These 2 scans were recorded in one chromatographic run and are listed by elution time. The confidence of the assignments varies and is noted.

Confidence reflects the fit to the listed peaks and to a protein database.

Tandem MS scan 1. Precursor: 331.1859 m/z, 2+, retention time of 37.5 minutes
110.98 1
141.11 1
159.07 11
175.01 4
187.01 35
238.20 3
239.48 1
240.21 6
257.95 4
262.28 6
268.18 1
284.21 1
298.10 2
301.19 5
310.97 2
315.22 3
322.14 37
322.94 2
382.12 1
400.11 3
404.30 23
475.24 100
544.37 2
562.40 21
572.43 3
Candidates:
1. VSAAASR - 0.85
2. something unlisted - 0.15
PTMs: none; Order not fixed by the main ion series: none
Ion assignments: 159.07 a2 | 175.01 y1 | 187.01 b2 | 238.20 y5++ | 240.21 b3-H2O | 257.95 b3 | 262.28 y2 | 301.19 a4 | 315.22 y3-H2O | 322.14 precursor-H2O++ | 400.11 b5 | 404.30 y4 | 475.24 y5 | 544.37 y6-H2O | 562.40 y6

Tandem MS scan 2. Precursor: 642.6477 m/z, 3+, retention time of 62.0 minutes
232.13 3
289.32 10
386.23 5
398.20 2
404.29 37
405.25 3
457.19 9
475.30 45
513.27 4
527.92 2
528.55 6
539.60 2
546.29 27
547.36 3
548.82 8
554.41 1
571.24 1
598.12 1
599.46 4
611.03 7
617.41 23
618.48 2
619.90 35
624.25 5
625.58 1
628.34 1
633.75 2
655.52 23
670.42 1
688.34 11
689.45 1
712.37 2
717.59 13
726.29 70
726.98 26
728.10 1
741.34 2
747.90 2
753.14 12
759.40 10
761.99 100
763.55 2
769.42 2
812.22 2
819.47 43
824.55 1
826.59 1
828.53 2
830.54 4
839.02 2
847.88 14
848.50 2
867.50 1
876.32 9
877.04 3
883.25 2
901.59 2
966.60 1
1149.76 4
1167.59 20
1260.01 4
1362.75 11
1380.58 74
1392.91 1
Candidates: unassigned

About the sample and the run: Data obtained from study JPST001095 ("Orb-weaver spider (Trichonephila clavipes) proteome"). The biological material was derived from Trichonephila clavipes. Sample conditions: material: dragline silk. Protease used: trypsin. Spectrometer: LTQ Orbitrap. Fragment masses are of low resolution, good to about 0.5 m/z.